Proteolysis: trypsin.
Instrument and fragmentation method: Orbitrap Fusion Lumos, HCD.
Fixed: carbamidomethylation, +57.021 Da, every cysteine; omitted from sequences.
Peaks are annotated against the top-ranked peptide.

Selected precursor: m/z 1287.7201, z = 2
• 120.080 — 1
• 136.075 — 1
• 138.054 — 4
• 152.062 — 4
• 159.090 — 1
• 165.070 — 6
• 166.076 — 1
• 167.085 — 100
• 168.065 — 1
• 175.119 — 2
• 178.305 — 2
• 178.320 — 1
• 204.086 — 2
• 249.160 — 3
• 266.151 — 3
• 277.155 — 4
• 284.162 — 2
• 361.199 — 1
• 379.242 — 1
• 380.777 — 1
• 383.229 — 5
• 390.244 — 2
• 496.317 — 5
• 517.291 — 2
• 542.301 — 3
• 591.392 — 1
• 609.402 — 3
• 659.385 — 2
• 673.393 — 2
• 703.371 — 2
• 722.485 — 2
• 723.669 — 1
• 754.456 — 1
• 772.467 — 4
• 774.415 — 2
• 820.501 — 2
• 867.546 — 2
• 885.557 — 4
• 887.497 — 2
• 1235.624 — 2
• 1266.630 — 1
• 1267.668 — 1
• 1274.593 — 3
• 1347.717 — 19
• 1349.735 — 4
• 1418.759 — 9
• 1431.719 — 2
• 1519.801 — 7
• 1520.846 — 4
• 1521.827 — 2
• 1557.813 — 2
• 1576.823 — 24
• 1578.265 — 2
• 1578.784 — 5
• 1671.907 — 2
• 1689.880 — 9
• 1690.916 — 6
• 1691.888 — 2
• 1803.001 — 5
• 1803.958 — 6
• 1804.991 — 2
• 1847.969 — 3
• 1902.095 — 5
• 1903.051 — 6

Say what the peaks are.
175.119,y1 +R
361.199,y2 +W
517.291,y4 +GV
703.371,y5 +W
774.415,y6 +A
887.497,y7 +L
1347.717,y11
1418.759,y12 +A
1519.801,y13 +T
1576.823,y14 +G
1689.880,y15 +L
1803.001,y16 +L
1902.095,y17 +V
277.155,b2 +YL
390.244,b3 +L
673.393,b6 +PSV
772.467,b7 +V
885.557,b8 +L
1671.907,y15-H2O
754.456,b7-H2O
867.546,b8-H2O
249.160,a2
266.151,internal PSV-H2O
284.162,internal PSV
383.229,internal PSVV
496.317,internal PSVVL
609.402,internal PSVVLL
136.075,Y immonium
159.090,W immonium

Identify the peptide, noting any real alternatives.
YLLPSVVLLGTAPTYVLAWGVWR
Est. probability: 99%

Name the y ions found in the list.
y1, y2, y4, y5, y6, y7, y11, y12, y13, y14, y15, y16 and y17.

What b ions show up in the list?
b2, b3, b6, b7 and b8.

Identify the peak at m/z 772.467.
m/z 772.467 is assigned as b7, that is, the first 7 residues (YLLPSVV), charge 1+.

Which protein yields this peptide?
1-acyl-sn-glycerol-3-phosphate acyltransferase epsilon (AGPAT5, Q9NUQ2), residues 14 to 36.